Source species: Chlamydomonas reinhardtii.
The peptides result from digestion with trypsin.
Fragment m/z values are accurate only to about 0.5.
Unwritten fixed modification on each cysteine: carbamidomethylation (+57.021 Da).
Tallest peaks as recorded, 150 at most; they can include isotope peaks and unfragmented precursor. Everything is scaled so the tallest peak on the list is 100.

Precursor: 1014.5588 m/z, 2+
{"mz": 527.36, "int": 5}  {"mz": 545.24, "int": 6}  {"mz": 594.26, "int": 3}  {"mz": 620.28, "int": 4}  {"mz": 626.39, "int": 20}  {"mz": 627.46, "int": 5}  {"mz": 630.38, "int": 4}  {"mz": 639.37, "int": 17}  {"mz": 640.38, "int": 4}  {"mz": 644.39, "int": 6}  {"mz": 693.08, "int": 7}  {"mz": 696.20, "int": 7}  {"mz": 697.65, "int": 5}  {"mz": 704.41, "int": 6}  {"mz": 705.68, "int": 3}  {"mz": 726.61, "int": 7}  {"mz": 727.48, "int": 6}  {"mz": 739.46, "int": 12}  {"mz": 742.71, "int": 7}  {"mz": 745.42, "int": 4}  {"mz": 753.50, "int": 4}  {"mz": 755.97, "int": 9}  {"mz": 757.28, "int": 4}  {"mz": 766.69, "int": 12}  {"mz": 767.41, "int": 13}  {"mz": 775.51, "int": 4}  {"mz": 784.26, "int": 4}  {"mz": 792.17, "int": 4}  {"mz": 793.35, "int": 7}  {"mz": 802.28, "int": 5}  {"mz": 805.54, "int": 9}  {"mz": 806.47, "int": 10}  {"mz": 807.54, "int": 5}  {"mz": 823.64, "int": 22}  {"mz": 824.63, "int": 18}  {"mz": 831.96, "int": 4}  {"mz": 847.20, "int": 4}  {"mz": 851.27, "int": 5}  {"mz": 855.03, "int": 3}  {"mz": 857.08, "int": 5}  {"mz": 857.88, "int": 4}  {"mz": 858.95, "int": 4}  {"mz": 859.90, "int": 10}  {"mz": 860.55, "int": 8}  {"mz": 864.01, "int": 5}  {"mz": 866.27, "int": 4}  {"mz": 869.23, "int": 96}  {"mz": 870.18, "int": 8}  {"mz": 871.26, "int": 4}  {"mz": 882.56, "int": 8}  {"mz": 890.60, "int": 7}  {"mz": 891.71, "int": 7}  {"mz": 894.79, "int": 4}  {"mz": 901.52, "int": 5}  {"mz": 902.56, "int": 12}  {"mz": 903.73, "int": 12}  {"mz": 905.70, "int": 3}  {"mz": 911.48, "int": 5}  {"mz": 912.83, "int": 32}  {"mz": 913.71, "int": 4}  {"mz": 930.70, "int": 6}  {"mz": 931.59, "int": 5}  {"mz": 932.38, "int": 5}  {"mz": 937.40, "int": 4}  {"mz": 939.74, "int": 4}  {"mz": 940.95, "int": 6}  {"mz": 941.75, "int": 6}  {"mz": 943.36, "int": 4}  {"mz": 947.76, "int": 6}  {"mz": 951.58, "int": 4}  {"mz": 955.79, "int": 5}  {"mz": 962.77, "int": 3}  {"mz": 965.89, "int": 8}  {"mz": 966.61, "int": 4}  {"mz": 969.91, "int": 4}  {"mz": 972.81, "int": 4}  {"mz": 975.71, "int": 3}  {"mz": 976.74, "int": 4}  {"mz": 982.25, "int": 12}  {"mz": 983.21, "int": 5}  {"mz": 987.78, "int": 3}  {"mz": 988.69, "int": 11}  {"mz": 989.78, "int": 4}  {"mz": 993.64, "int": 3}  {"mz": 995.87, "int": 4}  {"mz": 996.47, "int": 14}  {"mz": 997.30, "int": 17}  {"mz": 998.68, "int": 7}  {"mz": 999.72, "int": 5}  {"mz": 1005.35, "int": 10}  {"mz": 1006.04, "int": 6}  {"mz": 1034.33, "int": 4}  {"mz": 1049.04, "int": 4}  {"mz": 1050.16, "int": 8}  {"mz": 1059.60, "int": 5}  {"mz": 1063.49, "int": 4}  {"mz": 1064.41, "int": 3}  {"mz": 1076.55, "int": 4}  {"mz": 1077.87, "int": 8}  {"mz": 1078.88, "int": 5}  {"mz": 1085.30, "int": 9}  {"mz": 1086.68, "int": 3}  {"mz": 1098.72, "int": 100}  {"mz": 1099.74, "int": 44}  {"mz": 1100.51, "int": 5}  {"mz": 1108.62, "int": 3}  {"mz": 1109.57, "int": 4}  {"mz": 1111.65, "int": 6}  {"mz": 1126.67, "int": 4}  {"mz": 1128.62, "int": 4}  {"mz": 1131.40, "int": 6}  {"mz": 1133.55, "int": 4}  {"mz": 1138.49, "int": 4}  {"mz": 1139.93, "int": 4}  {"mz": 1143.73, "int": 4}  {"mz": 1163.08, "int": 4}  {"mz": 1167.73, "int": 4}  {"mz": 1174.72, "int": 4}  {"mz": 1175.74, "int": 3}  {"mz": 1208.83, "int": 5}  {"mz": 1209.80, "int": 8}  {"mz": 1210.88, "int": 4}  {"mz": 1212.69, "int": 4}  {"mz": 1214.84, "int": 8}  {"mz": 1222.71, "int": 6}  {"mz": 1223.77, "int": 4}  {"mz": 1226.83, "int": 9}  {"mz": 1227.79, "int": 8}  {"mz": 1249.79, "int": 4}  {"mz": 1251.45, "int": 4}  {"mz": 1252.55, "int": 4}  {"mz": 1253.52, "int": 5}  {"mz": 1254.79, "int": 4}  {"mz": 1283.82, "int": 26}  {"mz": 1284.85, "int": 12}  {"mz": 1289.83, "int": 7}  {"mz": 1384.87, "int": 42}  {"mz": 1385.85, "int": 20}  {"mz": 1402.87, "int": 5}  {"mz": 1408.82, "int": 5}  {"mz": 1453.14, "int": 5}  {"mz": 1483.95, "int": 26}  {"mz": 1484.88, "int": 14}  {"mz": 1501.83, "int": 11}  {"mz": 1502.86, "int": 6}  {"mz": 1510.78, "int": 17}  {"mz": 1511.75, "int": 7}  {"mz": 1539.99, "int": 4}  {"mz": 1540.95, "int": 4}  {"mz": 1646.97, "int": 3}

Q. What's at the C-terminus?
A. R (arginine).

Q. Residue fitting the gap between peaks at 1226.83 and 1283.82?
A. For a gap of 56.99, the match is glycine (G), with residue mass 57.02.

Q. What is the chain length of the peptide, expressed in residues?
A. 20 amino acid residues.

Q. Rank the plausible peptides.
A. GFSPGVVTGKPVYLHGSLGR - very strong, 99%

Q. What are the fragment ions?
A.
ion	m/z
b6-H2O	527.36
y6 or b7-H2O	626.39
b7	644.39
y7	739.46
b8	745.42
y17(2+)	869.23
y8	902.56
y18(2+)	912.83
y10	1098.72
y10 isotope	1099.74
b12	1126.67
y11-NH3	1209.80
y11-NH3 isotope	1210.88
y11	1226.83
y11 isotope	1227.79
y12	1283.82
y12 isotope	1284.85
b13	1289.83
y13	1384.87
b14	1402.87
y14	1483.95
y14 isotope	1484.88
b15	1539.99
b15 isotope	1540.95

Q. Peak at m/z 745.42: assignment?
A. Identity of m/z 745.42: b8 - the first 8 residues (GFSPGVVT), charge 1+.

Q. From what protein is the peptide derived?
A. Glutamate dehydrogenase (CHLRE_05g232150v5, A0A2K3DS23), residues 199 to 218.